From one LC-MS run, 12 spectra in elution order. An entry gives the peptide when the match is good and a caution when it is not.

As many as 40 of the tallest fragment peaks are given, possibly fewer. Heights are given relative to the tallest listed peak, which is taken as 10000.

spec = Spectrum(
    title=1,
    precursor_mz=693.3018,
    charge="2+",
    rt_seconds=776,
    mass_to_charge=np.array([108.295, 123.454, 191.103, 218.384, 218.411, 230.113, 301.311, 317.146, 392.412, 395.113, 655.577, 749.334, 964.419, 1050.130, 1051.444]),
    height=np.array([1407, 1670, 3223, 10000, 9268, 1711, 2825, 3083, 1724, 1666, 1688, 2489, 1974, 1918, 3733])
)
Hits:
- MSRSASESAGSSGTA | 90%
Theoretical neutral mass: 1384.5889 Da | Mass error: +0.1 ppm | Share of listed intensity explained: 34% | Bonds covered: 4 of 14
Peaks accounted for: {"191.103": "y2", "230.113": "y3-H2O", "317.146": "y4-H2O", "749.334": "b7", "964.419": "b10", "1051.444": "b11"}

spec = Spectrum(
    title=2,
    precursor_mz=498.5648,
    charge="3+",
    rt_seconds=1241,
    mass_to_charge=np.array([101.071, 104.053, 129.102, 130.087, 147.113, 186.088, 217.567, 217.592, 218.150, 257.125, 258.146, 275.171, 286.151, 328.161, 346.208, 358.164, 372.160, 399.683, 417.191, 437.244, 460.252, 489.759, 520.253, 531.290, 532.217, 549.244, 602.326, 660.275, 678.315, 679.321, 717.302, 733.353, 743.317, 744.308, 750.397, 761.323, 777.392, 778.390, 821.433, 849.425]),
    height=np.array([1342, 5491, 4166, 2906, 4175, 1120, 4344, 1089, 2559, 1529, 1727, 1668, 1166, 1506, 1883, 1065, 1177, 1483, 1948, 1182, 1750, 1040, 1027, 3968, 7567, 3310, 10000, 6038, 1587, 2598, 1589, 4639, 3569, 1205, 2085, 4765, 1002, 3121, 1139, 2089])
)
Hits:
- REMDQTMAANAQK | 99%
Theoretical neutral mass: 1492.6762 Da | Mass error: -2.5 ppm | Share of listed intensity explained: 65% | Bonds covered: 11 of 12
Peaks accounted for: {"101.071": "imm(Q)", "104.053": "imm(M)", "129.102": "y1-H2O", "130.087": "y1-NH3", "147.113": "y1", "186.088": "int. AN", "257.125": "int. AAN", "258.146": "y2-NH3", "275.171": "y2", "286.151": "b2", "328.161": "int. AANA", "346.208": "y3", "372.160": "b6-H2O++", "417.191": "b3", "460.252": "y4", "531.290": "y5", "532.217": "b4", "602.326": "y6", "660.275": "b5", "743.317": "b6-H2O", "761.323": "b6"}

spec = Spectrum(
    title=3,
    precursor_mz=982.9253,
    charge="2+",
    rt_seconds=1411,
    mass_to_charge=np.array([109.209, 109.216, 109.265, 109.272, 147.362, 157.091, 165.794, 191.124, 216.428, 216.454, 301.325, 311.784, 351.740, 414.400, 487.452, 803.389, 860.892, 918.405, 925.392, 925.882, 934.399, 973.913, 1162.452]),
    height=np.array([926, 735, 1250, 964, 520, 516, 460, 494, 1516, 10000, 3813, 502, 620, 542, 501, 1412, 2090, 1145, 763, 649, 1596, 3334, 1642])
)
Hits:
- EDRSASSGAEGDVSSEREP | 60%
Peaks accounted for: {"803.389": "y7", "860.892": "y17++", "918.405": "y8", "925.392": "b18++", "973.913": "precursor-H2O++", "1162.452": "b12"}

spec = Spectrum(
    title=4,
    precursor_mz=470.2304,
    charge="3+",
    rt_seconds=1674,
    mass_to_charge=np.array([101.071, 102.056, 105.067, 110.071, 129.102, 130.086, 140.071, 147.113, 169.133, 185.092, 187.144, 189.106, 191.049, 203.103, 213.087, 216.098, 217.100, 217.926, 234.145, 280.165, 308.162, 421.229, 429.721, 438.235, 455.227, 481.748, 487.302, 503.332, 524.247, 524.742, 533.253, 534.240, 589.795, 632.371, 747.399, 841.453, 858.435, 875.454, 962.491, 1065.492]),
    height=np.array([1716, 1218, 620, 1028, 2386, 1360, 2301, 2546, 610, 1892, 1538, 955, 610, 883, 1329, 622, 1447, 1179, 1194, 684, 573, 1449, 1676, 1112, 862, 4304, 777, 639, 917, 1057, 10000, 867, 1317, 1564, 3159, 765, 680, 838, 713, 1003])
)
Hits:
- ETICSQDERISK | 99%
Theoretical neutral mass: 1407.6664 Da | Mass error: +2.1 ppm | Share of listed intensity explained: 75% | Bonds covered: 9 of 11
Peaks accounted for: {"101.071": "imm(Q)", "102.056": "a1", "129.102": "y1-H2O", "130.086": "y1-NH3", "147.113": "y1", "189.106": "int. IC-CO", "191.049": "int. CS", "203.103": "a2", "213.087": "b2-H2O", "216.098": "int. SQ", "217.100": "int. IC", "234.145": "y2", "429.721": "y7-NH3++", "438.235": "y7++", "481.748": "y8++", "503.332": "y4", "524.247": "y9-H2O++", "524.742": "y9-NH3++", "533.253": "y9++", "589.795": "y10++", "632.371": "y5", "747.399": "y6", "858.435": "y7-NH3", "875.454": "y7", "962.491": "y8", "1065.492": "y9"}

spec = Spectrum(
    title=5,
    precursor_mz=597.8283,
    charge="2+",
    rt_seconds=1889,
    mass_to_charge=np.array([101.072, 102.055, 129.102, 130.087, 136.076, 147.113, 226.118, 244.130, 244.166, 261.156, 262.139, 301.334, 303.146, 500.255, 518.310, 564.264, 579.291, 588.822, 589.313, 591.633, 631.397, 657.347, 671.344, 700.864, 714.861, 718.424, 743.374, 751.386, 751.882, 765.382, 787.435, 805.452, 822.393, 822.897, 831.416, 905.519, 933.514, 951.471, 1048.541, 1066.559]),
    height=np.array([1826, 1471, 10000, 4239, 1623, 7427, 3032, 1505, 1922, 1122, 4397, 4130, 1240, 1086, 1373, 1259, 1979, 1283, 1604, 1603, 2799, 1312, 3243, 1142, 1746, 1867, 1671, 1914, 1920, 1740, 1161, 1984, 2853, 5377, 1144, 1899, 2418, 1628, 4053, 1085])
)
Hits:
- YRVVLSSQDK | 99%
Theoretical neutral mass: 1193.6404 Da | Mass error: +1.3 ppm | Share of listed intensity explained: 56% | Bonds covered: 6 of 9
Peaks accounted for: {"101.072": "imm(Q)", "129.102": "y1-H2O", "130.087": "y1-NH3", "136.076": "imm(Y)", "147.113": "y1", "244.130": "y2-H2O", "262.139": "y2", "303.146": "b2-NH3", "518.310": "b4", "564.264": "y5", "588.822": "precursor-H2O++", "589.313": "precursor-NH3++", "631.397": "b5", "718.424": "b6", "787.435": "b7-H2O", "805.452": "b7", "905.519": "a8", "933.514": "b8", "1048.541": "b9"}

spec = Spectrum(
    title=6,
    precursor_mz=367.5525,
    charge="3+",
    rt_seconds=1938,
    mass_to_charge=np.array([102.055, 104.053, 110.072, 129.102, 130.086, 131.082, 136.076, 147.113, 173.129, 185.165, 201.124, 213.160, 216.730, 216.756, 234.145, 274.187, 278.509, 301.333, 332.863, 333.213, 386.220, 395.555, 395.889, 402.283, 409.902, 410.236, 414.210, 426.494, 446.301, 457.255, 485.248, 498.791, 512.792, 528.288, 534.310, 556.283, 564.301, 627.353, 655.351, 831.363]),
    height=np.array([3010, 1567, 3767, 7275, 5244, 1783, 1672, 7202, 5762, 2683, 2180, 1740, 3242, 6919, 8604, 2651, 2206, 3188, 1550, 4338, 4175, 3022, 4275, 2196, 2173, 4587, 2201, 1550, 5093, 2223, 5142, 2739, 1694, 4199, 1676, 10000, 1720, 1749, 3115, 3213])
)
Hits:
- ARDAAAVLVSK | 99%
Theoretical neutral mass: 1099.6350 Da | Mass error: +0.6 ppm | Share of listed intensity explained: 46% | Bonds covered: 7 of 10
Peaks accounted for: {"129.102": "y1-H2O", "130.086": "y1-NH3", "147.113": "y1", "234.145": "y2", "333.213": "y3", "414.210": "b4", "446.301": "y4", "457.255": "a5", "485.248": "b5", "528.288": "a6", "556.283": "b6", "627.353": "a7", "655.351": "b7"}

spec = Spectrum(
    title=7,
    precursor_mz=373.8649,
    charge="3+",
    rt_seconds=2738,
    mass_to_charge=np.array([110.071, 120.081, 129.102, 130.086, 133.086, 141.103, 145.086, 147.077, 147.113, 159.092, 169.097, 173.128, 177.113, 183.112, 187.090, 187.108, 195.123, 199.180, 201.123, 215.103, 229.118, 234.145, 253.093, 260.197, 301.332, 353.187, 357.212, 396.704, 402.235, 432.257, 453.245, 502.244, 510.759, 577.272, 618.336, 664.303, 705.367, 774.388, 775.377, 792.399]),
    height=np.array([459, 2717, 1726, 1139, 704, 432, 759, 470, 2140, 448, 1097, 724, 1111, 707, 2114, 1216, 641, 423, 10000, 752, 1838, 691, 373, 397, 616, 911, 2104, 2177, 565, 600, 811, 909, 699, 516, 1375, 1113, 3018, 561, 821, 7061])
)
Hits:
- VDLSSWREK | 99%
Theoretical neutral mass: 1118.5720 Da | Mass error: +0.8 ppm | Share of listed intensity explained: 68% | Bonds covered: 7 of 8
Peaks accounted for: {"129.102": "y1-H2O", "130.086": "y1-NH3", "147.113": "y1", "159.092": "imm(W)", "173.128": "int. LS-CO", "183.112": "int. LS-H2O", "187.108": "a2", "201.123": "int. LS", "215.103": "b2", "229.118": "int. DL", "353.187": "y5++", "396.704": "y6++", "432.257": "y3", "453.245": "y7++", "510.759": "y8++", "618.336": "y4", "705.367": "y5", "774.388": "y6-H2O", "775.377": "y6-NH3", "792.399": "y6"}

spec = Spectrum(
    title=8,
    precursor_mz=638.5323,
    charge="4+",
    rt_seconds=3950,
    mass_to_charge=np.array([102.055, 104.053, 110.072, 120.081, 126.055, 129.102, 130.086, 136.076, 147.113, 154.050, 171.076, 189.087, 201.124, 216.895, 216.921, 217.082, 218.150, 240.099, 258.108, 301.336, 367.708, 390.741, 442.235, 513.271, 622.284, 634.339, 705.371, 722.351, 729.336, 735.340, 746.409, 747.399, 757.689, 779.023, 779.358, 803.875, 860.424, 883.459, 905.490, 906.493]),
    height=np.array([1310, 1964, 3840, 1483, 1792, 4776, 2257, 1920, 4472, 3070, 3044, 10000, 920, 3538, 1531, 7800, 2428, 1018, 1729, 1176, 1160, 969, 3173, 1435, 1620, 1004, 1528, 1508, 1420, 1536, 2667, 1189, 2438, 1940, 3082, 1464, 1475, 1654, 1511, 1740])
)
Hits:
- SEMEM(ox)AHLYSLCDAAHAQTEVAK | 55%
- SEM(ox)EMAHLYSLCDAAHAQTEVAK | 35%
Peaks accounted for under the best match: {"102.055": "imm(E)", "104.053": "imm(M)", "110.072": "imm(H)", "129.102": "y1-H2O", "130.086": "y1-NH3", "136.076": "imm(Y)", "147.113": "y1", "189.087": "a2", "201.124": "y2-NH3", "217.082": "b2", "218.150": "y2", "258.108": "int. DAA", "442.235": "y8++", "513.271": "y10++", "622.284": "y12++", "722.351": "y14++", "735.340": "y20+++", "746.409": "y7", "779.023": "y21+++", "779.358": "y21+++ 13C", "803.875": "y15++", "860.424": "y16++", "883.459": "y8"}

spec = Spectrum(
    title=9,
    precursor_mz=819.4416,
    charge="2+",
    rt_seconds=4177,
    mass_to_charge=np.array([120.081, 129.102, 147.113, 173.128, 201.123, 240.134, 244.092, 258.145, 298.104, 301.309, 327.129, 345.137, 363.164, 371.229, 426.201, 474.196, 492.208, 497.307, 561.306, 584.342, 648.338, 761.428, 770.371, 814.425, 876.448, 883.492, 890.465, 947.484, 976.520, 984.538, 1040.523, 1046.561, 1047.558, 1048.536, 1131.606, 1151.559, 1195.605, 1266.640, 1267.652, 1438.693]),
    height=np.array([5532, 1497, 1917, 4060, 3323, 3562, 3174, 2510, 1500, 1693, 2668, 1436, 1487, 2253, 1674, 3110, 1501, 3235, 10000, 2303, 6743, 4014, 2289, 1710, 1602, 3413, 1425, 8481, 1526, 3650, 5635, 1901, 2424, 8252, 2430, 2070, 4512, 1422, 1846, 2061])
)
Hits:
- GTVIVQPEPVLNEDK | 90%
Theoretical neutral mass: 1636.8672 Da | Mass error: +0.9 ppm | Share of listed intensity explained: 18% | Bonds covered: 5 of 14
Peaks accounted for: {"129.102": "y1-H2O", "147.113": "y1", "240.134": "b3-H2O", "258.145": "b3", "371.229": "b4", "814.425": "y7", "1040.523": "y9", "1151.559": "y10-NH3", "1267.652": "y11"}

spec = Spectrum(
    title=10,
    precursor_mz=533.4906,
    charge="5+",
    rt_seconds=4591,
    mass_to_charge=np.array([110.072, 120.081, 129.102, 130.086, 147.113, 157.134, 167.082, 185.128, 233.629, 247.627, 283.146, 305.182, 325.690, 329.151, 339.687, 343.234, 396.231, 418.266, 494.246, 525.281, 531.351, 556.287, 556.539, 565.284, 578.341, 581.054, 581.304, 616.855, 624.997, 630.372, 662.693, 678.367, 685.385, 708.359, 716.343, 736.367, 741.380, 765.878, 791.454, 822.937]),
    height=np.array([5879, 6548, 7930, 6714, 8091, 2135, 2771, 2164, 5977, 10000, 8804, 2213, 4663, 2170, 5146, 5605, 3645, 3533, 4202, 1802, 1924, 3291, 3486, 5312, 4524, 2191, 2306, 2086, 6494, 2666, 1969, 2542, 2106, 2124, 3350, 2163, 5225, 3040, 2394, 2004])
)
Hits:
- REAHAILPMQFHSFDRSVVVPVK | 99%
Theoretical neutral mass: 2662.4166 Da | Mass error: +0.0 ppm | Share of listed intensity explained: 66% | Bonds covered: 10 of 22
Peaks accounted for: {"110.072": "imm(H)", "120.081": "imm(F)", "129.102": "y1-H2O", "130.086": "y1-NH3", "147.113": "y1", "157.134": "int. AI-CO", "185.128": "int. AI", "247.627": "b4++", "283.146": "b5++", "339.687": "b6++", "343.234": "y3", "396.231": "b7++", "494.246": "b4", "565.284": "b5", "616.855": "y11++", "624.997": "y16+++", "662.693": "y17+++", "678.367": "b6", "685.385": "y12++", "708.359": "b18+++", "741.380": "b19+++", "791.454": "b7"}

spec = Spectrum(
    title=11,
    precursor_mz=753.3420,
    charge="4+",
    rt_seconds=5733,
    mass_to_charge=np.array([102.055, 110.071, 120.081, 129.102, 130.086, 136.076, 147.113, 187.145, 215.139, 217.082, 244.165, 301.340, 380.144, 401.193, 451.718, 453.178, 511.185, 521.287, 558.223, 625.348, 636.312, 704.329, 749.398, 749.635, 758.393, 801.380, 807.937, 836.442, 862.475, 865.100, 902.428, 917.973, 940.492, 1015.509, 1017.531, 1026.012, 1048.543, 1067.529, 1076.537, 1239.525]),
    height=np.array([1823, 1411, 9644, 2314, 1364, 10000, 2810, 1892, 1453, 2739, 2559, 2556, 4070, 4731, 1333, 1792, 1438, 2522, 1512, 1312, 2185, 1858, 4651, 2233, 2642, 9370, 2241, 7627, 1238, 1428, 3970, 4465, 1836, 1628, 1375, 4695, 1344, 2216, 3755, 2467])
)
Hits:
- TDYMVGSYGPRAEEYEFLTPMEEAPK | 90%
Theoretical neutral mass: 3009.3412 Da | Mass error: -0.8 ppm | Share of listed intensity explained: 54% | Bonds covered: 9 of 25
Peaks accounted for: {"102.055": "imm(E)", "120.081": "imm(F)", "129.102": "y1-H2O", "130.086": "y1-NH3", "136.076": "imm(Y)", "147.113": "y1", "187.145": "int. LT-CO", "215.139": "int. LT", "217.082": "b2", "244.165": "y2", "380.144": "b3", "401.193": "y7++", "451.718": "y8++", "511.185": "b4", "558.223": "int. PMEEA", "704.329": "y6", "801.380": "y7", "902.428": "y8", "1015.509": "y9"}

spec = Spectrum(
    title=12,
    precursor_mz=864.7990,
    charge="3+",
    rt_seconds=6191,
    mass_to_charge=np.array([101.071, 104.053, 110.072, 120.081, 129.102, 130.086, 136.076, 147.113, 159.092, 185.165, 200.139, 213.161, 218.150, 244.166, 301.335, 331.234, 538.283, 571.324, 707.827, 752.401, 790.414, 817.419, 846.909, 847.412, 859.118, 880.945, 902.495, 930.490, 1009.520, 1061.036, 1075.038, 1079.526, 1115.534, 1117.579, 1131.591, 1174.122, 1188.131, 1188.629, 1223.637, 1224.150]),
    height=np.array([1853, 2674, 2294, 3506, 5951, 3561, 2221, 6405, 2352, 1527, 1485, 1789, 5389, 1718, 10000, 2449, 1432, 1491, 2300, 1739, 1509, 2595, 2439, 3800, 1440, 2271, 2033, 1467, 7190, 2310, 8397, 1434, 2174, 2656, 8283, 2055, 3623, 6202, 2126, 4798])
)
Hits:
- VRYLEEERPFAIEQVTGMLLAK | 90%
Theoretical neutral mass: 2591.3781 Da | Mass error: -1.1 ppm | Share of listed intensity explained: 62% | Bonds covered: 10 of 21
Peaks accounted for: {"101.071": "imm(Q)", "104.053": "imm(M)", "120.081": "b2-NH3++", "129.102": "y1-H2O", "130.086": "y1-NH3", "136.076": "imm(Y)", "147.113": "y1", "200.139": "y2-H2O", "218.150": "y2", "331.234": "y3", "538.283": "b8++", "752.401": "b12++", "790.414": "b6", "859.118": "precursor-NH3+++", "880.945": "b14++", "930.490": "b15++", "1009.520": "b17++", "1075.038": "b18++", "1131.591": "b19++", "1188.131": "b20++", "1188.629": "b20++ 13C", "1223.637": "b21++"}

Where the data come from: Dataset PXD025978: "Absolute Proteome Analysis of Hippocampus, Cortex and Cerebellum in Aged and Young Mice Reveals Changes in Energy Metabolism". Sample organism: Mus musculus. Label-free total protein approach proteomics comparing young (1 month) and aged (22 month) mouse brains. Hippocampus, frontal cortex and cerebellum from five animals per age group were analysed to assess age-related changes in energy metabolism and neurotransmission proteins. The sample: strain: C57BL/10J; extract: SDS lysate, MED FASP LysC and trypsin digest. Peptides were produced with trypsin as the protease. Fragment spectra were generated by HCD and measured on Q Exactive HF.